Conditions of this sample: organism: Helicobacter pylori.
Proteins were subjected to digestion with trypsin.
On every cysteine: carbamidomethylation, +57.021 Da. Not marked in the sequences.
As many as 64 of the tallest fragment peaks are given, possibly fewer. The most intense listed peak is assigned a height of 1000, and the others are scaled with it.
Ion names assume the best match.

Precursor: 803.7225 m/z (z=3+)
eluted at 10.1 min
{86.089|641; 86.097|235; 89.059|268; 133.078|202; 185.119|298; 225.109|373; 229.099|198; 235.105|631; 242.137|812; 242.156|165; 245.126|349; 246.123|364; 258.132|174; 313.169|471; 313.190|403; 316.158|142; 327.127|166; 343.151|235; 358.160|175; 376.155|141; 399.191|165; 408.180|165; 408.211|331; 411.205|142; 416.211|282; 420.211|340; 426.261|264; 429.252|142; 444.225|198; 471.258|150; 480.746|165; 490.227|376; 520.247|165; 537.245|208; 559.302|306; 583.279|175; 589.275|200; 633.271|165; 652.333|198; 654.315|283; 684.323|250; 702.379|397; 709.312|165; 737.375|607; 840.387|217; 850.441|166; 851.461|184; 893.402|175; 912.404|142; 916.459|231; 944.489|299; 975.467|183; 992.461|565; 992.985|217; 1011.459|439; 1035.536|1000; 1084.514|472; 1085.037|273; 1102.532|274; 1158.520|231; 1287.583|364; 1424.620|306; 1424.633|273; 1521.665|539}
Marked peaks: imm L/I at 86.10, b(2) at 245.13, y(5)-NH3 at 471.26, y(9) at 916.46, y(10) at 1102.53
Interpretation: FPIFQGGM(ox)GVGISWDELAGNVAK (about even, 60%)
Neutral mass: 2408.146 Da